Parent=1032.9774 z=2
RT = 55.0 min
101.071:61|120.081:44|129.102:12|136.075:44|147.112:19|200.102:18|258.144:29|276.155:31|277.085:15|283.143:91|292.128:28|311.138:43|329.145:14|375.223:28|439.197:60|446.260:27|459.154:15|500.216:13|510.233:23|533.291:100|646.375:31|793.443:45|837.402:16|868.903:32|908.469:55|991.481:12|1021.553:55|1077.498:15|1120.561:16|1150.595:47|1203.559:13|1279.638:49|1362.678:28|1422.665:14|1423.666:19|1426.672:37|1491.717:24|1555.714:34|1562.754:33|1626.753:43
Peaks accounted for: 147.112 [y1] | 276.155 [y2] | 375.223 [y3] | 446.260 [y4] | 533.291 [y5] | 646.375 [y6] | 793.443 [y7] | 908.469 [y8] | 1021.553 [y9] | 1150.595 [y10] | 1279.638 [y11] | 1426.672 [y12] | 1555.714 [y13] | 1626.753 [y14] | 311.138 [b2] | 439.197 [b3] | 510.233 [b4] | 129.102 [y1-H2O] | 258.144 [y2-H2O] | 1362.678 [y12-CH4SO] | 1491.717 [y13-CH4SO] | 1562.754 [y14-CH4SO] | 868.903 [y15-H2O++] | 283.143 [a2] | 200.102 [int QA] | 277.085 [int EM(ox)] | 292.128 [int YQ] | 329.145 [int QAE] | 101.071 [imm Q] | 120.081 [imm F] | 136.075 [imm Y]
Sequences that fit:
1) FYQAEM(ox)EELDFISAVEK | very high, 99%
Monoisotopic mass: 2063.9398 Da | Matched intensity: 90% | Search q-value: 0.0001 | From protein: Serpin B6 (SERPINB6, P35237) | Observed mass: 2063.940 Da | Residues the ladder does not order: F1-Y2

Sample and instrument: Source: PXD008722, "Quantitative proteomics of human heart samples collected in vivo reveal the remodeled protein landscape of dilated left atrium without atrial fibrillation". Sample origin: Homo sapiens. Sample details: material: right atrium biopsy; clinical group: mitral valve regurgitation; fraction: 12. The enzyme used for digestion was trypsin. The mass spectrometer used was Q Exactive, with HCD as the fragmentation method.